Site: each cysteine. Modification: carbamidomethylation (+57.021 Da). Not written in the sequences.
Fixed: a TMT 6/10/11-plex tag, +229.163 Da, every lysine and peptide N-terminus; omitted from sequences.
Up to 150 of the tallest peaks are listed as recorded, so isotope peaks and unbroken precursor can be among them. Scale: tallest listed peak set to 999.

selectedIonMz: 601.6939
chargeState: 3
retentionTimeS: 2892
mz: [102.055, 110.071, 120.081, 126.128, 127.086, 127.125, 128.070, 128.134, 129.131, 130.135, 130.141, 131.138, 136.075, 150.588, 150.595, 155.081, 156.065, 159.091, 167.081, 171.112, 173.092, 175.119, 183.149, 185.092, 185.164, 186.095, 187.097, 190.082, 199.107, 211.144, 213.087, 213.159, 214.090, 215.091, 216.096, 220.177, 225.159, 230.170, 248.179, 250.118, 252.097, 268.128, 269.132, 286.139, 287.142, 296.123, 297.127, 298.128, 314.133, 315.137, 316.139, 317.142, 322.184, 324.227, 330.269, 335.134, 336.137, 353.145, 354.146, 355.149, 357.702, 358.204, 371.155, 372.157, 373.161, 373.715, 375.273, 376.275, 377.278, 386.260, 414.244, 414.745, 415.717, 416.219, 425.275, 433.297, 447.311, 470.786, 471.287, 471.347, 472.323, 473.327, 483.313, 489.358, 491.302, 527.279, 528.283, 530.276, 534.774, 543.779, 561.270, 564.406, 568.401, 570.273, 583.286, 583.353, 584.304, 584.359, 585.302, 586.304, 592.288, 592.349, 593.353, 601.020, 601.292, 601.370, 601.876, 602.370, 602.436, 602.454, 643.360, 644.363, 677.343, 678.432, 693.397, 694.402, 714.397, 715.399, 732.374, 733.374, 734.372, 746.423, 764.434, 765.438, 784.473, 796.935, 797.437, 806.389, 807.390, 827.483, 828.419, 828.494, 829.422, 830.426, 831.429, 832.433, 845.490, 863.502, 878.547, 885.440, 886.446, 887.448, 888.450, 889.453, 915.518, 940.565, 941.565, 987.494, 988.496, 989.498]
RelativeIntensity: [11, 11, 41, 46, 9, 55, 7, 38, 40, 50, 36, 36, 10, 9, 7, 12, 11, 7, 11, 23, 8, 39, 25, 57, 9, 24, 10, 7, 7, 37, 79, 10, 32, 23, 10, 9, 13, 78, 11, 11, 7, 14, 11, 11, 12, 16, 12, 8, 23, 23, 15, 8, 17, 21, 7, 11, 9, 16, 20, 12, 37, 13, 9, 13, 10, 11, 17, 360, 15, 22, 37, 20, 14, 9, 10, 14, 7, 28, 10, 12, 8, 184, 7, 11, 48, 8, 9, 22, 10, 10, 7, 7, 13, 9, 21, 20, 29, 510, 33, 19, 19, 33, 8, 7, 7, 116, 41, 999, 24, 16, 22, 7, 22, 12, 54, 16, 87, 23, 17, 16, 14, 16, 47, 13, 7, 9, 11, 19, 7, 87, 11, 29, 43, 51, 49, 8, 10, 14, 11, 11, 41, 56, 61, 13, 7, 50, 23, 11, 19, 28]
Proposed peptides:
1. GLENALLVATTDK	0.99
Modifications: only the fixed ones
Formula: C74[13C]8H141N17[15N]2O25
Theoretical neutral mass: 1802.0555 Da
Mass error: +2.4 ppm
Intensity explained: 26%
Backbone bonds with an ion: 9 of 12
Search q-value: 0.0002
Source protein: Probable glycine dehydrogenase (decarboxylating) subunit 1 (gcvPA, A0A6P1ZF21)
Observed mass: 1802.060 Da
Order taken from the database: G1-N4
Assignments: 102.06 immonium E, 126.13 tag reporter, 127.13 tag reporter, 128.13 tag reporter, 129.13 tag reporter, 130.14 tag reporter, 130.14 tag reporter, 131.14 tag reporter, 230.17 whole tag, 373.72 y5-H2O++, 376.28 y1, 377.28 y1 isotope, 491.30 y2, 592.35 y3, 593.35 y3 isotope, 643.36 b4, 644.36 b4 isotope, 693.40 y4, 694.40 y4 isotope, 714.40 b5, 715.40 b5 isotope, 746.42 y5-H2O, 764.43 y5, 765.44 y5 isotope, 827.48 b6, 845.49 y6-H2O, 863.50 y6, 940.57 b7, 941.57 b7 isotope

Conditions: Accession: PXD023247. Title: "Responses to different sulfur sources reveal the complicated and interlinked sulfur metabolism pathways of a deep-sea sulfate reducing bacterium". In terms of species, the sample is from Oceanidesulfovibrio marinus. Enzyme: trypsin. Instrument: Q Exactive Plus, HCD.